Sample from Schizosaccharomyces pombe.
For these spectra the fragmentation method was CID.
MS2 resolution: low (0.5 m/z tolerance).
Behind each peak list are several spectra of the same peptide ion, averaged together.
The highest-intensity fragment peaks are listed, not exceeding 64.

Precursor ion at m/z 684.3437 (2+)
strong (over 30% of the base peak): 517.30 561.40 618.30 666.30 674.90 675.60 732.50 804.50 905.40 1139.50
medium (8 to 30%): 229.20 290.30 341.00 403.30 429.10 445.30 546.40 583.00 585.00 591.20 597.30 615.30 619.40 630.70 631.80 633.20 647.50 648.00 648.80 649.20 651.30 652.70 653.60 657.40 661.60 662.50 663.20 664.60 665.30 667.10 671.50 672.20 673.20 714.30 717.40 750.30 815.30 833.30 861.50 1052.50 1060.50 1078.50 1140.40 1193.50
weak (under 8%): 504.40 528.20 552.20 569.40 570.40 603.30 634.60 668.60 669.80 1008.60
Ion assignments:
229.20 → b2
403.30 → y3
517.30 → y4
561.40 → y10-H2O^2+
618.30 → y5
619.40 → y5 M+1
633.20 → b6-H2O
634.60 → y11^2+
651.30 → b6
675.60 → parent-H2O^2+
717.40 → y6
750.30 → b7
804.50 → y7
833.30 → b8-H2O
905.40 → y8
1052.50 → y9
1060.50 → b10-H2O
1078.50 → b10
1139.50 → y10
1140.40 → y10 M+1
1193.50 → b11
Best candidate: VESFTSVTNIDR
Match probability: 0.99
Modifications: none
Elemental formula: C58H94N16O22
Monoisotopic mass: 1366.6729 Da
Explained intensity: 49%
Bonds covered: 11 of 11
Source protein: Probable NAD-specific glutamate dehydrogenase (gdh2, Q9USN5)
Protein's organism: Schizosaccharomyces pombe